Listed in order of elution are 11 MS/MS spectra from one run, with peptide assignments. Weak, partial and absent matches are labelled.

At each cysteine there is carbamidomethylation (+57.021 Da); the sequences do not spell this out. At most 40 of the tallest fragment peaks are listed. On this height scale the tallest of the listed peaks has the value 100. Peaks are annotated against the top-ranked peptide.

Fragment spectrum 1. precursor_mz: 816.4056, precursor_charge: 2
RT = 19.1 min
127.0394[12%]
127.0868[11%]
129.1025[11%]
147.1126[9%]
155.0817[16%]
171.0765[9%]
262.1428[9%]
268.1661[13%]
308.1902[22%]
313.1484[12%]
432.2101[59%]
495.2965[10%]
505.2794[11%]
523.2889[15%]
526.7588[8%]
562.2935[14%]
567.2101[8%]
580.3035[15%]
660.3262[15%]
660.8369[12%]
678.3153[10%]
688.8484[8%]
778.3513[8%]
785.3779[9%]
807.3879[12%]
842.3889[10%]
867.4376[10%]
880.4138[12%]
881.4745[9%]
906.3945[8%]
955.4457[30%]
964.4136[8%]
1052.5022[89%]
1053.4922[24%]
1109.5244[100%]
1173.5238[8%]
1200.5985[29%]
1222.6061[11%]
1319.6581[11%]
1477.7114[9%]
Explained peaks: none made
Likeliest peptide: none found

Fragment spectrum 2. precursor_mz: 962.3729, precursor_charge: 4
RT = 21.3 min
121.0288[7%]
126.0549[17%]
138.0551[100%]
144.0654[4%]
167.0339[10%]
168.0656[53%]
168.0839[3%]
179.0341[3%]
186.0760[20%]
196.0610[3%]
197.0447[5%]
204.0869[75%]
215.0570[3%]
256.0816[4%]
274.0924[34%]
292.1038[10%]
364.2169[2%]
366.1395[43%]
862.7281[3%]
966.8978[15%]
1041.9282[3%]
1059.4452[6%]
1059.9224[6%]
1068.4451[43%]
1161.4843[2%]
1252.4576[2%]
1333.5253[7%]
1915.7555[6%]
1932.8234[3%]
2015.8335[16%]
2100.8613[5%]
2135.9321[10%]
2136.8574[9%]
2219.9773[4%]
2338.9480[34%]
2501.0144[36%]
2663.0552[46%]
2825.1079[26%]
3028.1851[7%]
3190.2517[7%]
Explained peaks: none made
Likeliest peptide: no peptide assigned

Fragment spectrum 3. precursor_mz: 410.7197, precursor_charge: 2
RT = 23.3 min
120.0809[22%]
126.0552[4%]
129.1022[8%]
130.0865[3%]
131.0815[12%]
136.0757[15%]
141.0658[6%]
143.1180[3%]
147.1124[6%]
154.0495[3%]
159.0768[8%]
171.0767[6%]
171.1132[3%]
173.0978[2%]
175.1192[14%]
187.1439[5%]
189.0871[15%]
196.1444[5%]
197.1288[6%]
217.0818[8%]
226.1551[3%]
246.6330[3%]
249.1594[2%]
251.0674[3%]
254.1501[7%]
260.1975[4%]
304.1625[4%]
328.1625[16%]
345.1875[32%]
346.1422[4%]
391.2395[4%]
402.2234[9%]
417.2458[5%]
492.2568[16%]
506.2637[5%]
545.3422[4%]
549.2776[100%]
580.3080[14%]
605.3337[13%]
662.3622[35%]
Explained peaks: none made
Likeliest peptide: not identified

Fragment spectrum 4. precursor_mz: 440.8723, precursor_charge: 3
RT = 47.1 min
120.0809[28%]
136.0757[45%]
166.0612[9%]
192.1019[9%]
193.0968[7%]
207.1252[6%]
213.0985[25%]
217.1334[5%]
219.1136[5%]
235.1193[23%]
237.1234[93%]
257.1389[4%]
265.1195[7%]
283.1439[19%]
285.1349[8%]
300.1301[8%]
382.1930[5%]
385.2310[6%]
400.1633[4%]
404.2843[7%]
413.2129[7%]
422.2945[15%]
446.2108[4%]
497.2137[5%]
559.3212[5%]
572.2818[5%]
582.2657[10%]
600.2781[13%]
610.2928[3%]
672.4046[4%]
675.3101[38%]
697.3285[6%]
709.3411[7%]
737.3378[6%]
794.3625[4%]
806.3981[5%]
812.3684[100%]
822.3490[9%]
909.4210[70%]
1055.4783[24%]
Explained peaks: none made
Likeliest peptide: no confident match

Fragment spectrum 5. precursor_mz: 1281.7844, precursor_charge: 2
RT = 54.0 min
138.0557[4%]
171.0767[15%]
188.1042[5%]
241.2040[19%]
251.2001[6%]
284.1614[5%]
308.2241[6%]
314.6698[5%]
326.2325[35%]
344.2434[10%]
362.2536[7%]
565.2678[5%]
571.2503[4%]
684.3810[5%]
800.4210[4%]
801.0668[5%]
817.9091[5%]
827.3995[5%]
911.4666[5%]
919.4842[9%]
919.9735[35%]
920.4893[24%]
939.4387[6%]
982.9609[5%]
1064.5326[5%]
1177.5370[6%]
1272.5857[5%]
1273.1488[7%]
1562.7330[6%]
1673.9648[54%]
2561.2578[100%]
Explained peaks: none made
Likeliest peptide: no reliable match

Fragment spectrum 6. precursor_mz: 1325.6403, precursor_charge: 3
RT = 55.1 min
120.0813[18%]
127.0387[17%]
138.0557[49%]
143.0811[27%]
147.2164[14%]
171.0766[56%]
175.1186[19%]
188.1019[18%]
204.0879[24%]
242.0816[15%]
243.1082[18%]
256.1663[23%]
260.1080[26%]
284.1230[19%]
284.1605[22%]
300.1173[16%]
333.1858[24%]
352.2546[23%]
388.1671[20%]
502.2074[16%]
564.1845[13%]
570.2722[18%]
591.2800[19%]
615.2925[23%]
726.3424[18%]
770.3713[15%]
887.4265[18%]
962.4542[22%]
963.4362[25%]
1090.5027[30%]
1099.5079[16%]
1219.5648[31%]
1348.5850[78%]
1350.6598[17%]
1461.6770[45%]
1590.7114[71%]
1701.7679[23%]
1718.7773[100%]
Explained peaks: none made
Likeliest peptide: no peptide assigned

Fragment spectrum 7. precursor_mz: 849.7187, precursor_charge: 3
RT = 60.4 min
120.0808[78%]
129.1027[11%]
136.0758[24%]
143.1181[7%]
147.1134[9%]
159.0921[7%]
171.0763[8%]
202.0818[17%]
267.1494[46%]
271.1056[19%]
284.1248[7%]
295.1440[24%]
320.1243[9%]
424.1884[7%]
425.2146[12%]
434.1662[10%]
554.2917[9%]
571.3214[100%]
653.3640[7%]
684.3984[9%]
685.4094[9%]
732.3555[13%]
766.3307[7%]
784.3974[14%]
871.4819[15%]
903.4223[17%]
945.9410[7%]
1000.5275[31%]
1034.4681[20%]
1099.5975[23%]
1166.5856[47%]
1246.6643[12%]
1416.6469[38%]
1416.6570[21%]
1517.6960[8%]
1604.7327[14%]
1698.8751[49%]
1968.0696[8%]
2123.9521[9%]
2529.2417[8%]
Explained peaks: none made
Likeliest peptide: no peptide assigned

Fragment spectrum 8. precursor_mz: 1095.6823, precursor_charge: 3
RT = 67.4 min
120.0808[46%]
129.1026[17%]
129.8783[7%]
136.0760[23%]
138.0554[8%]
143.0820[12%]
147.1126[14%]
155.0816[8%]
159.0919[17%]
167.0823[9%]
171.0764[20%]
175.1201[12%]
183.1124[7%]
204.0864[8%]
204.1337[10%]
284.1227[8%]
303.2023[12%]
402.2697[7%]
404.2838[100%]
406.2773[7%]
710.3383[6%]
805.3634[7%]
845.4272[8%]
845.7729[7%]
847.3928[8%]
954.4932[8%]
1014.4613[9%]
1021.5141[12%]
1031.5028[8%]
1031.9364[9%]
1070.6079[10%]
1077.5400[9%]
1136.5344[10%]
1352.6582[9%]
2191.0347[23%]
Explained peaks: none made
Likeliest peptide: no confident match

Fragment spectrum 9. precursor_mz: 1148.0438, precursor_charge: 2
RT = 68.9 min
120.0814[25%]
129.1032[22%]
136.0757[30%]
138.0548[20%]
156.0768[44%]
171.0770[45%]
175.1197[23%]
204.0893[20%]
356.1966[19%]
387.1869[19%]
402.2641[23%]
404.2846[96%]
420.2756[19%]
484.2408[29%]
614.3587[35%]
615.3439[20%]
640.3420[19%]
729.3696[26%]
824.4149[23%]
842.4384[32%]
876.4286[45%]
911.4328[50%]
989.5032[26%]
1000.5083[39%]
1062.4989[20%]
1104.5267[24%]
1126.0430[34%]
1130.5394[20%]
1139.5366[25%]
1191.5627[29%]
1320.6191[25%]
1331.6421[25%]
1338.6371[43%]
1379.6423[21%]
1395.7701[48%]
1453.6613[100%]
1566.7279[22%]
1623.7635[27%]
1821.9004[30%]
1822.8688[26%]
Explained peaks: none made
Likeliest peptide: unidentified

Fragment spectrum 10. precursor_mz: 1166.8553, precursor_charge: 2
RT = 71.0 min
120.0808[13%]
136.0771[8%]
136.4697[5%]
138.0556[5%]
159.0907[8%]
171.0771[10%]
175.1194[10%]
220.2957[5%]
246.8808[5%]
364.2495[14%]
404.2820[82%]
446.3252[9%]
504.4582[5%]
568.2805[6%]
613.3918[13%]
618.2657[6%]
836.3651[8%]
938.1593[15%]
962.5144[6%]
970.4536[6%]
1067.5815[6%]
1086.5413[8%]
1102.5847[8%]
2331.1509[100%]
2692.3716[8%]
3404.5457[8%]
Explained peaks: none made
Likeliest peptide: unassigned

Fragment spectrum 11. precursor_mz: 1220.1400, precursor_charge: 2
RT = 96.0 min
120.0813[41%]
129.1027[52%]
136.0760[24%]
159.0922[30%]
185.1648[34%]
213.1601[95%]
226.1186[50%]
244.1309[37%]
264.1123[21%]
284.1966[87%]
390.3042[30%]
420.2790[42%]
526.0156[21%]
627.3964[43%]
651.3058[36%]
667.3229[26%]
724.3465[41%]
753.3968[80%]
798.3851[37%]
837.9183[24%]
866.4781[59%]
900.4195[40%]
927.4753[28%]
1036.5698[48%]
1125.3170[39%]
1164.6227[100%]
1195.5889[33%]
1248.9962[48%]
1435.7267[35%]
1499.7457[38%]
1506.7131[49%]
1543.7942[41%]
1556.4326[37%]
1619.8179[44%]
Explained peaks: none made
Likeliest peptide: not identified

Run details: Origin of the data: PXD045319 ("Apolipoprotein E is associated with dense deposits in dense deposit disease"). Source organism: Homo sapiens. FFPE kidney sections; glomeruli laser-microdissected, heat-extracted in Tris/zwittergent, reduced (TCEP), alkylated, trypsin/LysC digested; nanoLC C18 80-min gradient, DDA on Orbitrap Exploris 480 or Q Exactive HF. Experimental condition: material: laser-microdissected glomeruli (FFPE kidney biopsy). Enzyme used for proteolysis: trypsin.